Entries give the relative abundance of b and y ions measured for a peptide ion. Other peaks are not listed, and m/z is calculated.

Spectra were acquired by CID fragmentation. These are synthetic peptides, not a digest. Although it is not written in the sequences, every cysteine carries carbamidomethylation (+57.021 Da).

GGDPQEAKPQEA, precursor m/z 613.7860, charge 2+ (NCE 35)
m=219.098 h=1 <y2>
m=444.209 h=30 <y4>
m=455.188 h=9 <b5>
m=499.251 h=100 <y9^2+>
m=504.741 h=3 <b10^2+>
m=556.765 h=7 <y10^2+>
m=569.262 h=29 <b11^2+>
m=572.304 h=27 <y5>
m=584.231 h=17 <b6>
m=585.275 h=5 <y11^2+>
m=643.341 h=17 <y6>
m=655.268 h=34 <b7>
m=772.384 h=10 <y7>
m=783.363 h=21 <b8>
m=880.416 h=1 <b9>
m=900.442 h=2 <y8>
m=997.495 h=2 <y9>
m=1008.474 h=10 <b10>

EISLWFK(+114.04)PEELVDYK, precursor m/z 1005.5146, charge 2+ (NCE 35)
m=310.176 h=11 <y2>
m=330.166 h=2 <b3>
m=425.203 h=29 <y3>
m=443.250 h=4 <b4>
m=448.224 h=2 <y7^2+>
m=524.271 h=7 <y4>
m=558.298 h=1 <b8^2+>
m=617.819 h=6 <y9^2+>
m=629.329 h=11 <b5>
m=637.356 h=10 <y5>
m=691.354 h=11 <y10^2+>
m=766.398 h=7 <y6>
m=776.398 h=22 <b6>
m=784.393 h=54 <y11^2+>
m=793.417 h=8 <b12^2+>
m=840.935 h=2 <y12^2+>
m=884.451 h=3 <y13^2+>
m=895.441 h=3 <y7>
m=932.462 h=3 <b14^2+>
m=992.494 h=100 <y8>
m=1018.536 h=15 <b7>
m=1234.631 h=47 <y9>
m=1244.631 h=2 <b9>
m=1373.674 h=1 <b10>
m=1381.700 h=39 <y10>
m=1486.758 h=1 <b11>
m=1567.779 h=14 <y11>
m=1585.826 h=3 <b12>
m=1700.853 h=2 <b13>

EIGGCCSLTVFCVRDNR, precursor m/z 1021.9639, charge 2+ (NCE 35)
m=289.162 h=25 <y2>
m=357.177 h=3 <b4>
m=404.189 h=10 <y3>
m=517.208 h=1 <b5>
m=533.267 h=1 <y8^2+>
m=640.332 h=1 <y10^2+>
m=659.358 h=6 <y5>
m=683.848 h=7 <y11^2+>
m=763.864 h=7 <y12^2+>
m=764.270 h=6 <b7>
m=819.389 h=7 <y6>
m=820.373 h=4 <b14^2+>
m=843.879 h=4 <y13^2+>
m=872.390 h=12 <y14^2+>
m=877.354 h=3 <b8>
m=900.901 h=28 <y15^2+>
m=934.908 h=3 <b16^2+>
m=957.443 h=97 <y16^2+>
m=966.457 h=9 <y7>
m=978.402 h=6 <b9>
m=1065.526 h=3 <y8>
m=1077.470 h=3 <b10>
m=1166.573 h=4 <y9>
m=1224.539 h=3 <b11>
m=1639.739 h=4 <b14>
m=1754.766 h=100 <b15>
m=1868.809 h=6 <b16>

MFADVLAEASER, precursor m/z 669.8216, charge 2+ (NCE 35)
m=279.116 h=11 <b2>
m=304.162 h=7 <y2>
m=350.153 h=9 <b3>
m=388.201 h=1 <y7^2+>
m=391.194 h=27 <y3>
m=437.735 h=2 <y8^2+>
m=462.231 h=33 <y4>
m=465.180 h=17 <b4>
m=495.249 h=2 <y9^2+>
m=530.767 h=4 <y10^2+>
m=564.249 h=40 <b5>
m=591.273 h=47 <y5>
m=604.301 h=5 <y11^2+>
m=662.310 h=44 <y6>
m=677.333 h=9 <b6>
m=748.370 h=26 <b7>
m=775.394 h=100 <y7>
m=874.463 h=22 <y8>
m=877.412 h=19 <b8>
m=948.450 h=22 <b9>
m=989.490 h=21 <y9>
m=1035.482 h=7 <b10>
m=1060.527 h=43 <y10>
m=1164.524 h=3 <b11>
m=1207.595 h=4 <y11>

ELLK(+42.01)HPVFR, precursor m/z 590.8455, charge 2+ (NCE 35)
m=175.119 h=4 <y1>
m=243.134 h=6 <b2>
m=322.187 h=8 <y2>
m=328.187 h=5 <y5^2+>
m=332.195 h=2 <b5^2+>
m=356.218 h=4 <b3>
m=380.721 h=1 <b6^2+>
m=413.240 h=13 <y6^2+>
m=421.256 h=4 <y3>
m=430.255 h=1 <b7^2+>
m=469.782 h=34 <y7^2+>
m=518.309 h=79 <y4>
m=526.324 h=100 <b4>
m=655.367 h=76 <y5>
m=663.382 h=31 <b5>
m=760.435 h=2 <b6>
m=825.473 h=21 <y6>
m=859.504 h=6 <b7>
m=938.557 h=9 <y7>
m=1006.572 h=7 <b8>
m=1051.641 h=3 <y8>

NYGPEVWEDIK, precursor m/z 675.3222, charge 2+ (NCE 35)
m=260.197 h=10 <y2>
m=278.114 h=23 <b2>
m=335.135 h=13 <b3>
m=345.676 h=2 <y5^2+>
m=375.224 h=5 <y3>
m=459.732 h=1 <y7^2+>
m=504.266 h=13 <y4>
m=508.258 h=12 <y8^2+>
m=536.769 h=19 <y9^2+>
m=561.230 h=7 <b5>
m=618.301 h=31 <y10^2+>
m=660.299 h=11 <b6>
m=690.346 h=32 <y5>
m=789.414 h=8 <y6>
m=846.378 h=4 <b7>
m=975.421 h=2 <b8>
m=1015.509 h=42 <y8>
m=1072.531 h=100 <y9>
m=1090.448 h=9 <b9>
m=1203.532 h=7 <b10>

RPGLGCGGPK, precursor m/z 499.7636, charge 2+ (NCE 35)
m=147.113 h=2 <y1>
m=241.148 h=3 <b5^2+>
m=244.166 h=25 <y2>
m=254.161 h=16 <b2>
m=259.623 h=3 <y5^2+>
m=301.187 h=11 <y3>
m=311.183 h=5 <b3>
m=321.163 h=1 <b6^2+>
m=344.676 h=4 <y7^2+>
m=349.674 h=4 <b7^2+>
m=358.208 h=15 <y4>
m=373.187 h=52 <y8^2+>
m=378.185 h=19 <b8^2+>
m=421.713 h=21 <y9^2+>
m=424.267 h=14 <b4>
m=426.711 h=25 <b9^2+>
m=481.288 h=100 <b5>
m=518.239 h=9 <y5>
m=575.261 h=25 <y6>
m=641.319 h=19 <b6>
m=688.345 h=5 <y7>
m=698.340 h=19 <b7>
m=745.366 h=22 <y8>
m=755.362 h=100 <b8>
m=842.419 h=36 <y9>
m=852.414 h=5 <b9>

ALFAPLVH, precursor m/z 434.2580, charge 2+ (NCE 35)
m=156.077 h=3 <y1>
m=185.128 h=30 <b2>
m=233.145 h=1 <y4^2+>
m=332.197 h=14 <b3>
m=342.197 h=24 <y6^2+>
m=368.229 h=3 <y3>
m=398.739 h=3 <y7^2+>
m=403.234 h=23 <b4>
m=465.282 h=28 <y4>
m=536.319 h=22 <y5>
m=683.388 h=100 <y6>
m=712.439 h=2 <b7>

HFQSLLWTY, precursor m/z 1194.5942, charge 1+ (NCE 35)
m=413.193 h=4 <b3>
m=500.225 h=4 <b4>
m=613.309 h=17 <b5>
m=726.393 h=66 <b6>
m=782.408 h=2 <y6>
m=910.467 h=4 <y7>
m=912.473 h=100 <b7>
m=1013.520 h=63 <b8>
m=1057.535 h=1 <y8>

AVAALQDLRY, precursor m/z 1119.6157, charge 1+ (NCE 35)
m=338.182 h=3 <y2>
m=426.271 h=6 <b5>
m=451.266 h=100 <y3>
m=554.330 h=3 <b6>
m=566.293 h=8 <y4>
m=669.357 h=7 <b7>
m=694.352 h=3 <y5>
m=782.441 h=4 <b8>
m=807.436 h=5 <y6>
m=878.473 h=8 <y7>
m=938.542 h=44 <b9>
m=949.510 h=4 <y8>